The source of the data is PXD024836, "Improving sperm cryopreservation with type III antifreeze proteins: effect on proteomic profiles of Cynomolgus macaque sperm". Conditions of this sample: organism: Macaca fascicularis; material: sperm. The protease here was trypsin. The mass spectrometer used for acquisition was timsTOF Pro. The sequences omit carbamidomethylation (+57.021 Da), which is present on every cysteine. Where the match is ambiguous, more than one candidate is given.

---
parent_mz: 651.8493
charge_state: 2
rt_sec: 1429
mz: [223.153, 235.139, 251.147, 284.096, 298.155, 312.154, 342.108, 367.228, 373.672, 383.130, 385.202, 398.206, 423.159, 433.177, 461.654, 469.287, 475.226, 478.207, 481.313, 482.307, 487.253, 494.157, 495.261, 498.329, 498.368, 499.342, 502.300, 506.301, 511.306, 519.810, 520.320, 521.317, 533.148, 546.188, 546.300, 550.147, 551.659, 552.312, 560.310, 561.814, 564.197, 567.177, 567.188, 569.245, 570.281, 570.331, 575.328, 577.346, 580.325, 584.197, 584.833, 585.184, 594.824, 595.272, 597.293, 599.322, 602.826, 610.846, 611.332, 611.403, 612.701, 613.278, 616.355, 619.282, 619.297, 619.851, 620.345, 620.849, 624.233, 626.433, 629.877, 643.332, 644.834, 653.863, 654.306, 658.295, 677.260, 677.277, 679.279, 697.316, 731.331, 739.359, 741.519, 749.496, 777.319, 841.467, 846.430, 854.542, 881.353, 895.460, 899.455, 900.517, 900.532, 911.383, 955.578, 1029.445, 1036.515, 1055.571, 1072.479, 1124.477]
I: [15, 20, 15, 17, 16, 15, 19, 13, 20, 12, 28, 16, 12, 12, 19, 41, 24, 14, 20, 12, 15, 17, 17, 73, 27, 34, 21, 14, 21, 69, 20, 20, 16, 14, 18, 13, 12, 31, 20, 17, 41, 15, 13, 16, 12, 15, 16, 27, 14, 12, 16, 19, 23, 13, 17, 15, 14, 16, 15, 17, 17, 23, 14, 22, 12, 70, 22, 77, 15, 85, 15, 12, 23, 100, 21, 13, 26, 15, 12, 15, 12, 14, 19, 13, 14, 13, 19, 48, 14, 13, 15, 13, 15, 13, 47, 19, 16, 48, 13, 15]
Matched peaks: 626.433 is y5; 854.542 is y7 +DI; 955.578 is y8 +T; 564.197 is b5; 677.277 is b6 +I; 481.313 is y4-NH3; 469.287 is y8-H2O++; 546.188 is b5-H2O; 613.278 is b6-CH4SO
Candidate: AEM(ox)TDIKPILR
Confidence: 0.55
Precursor neutral mass: 1301.684 Da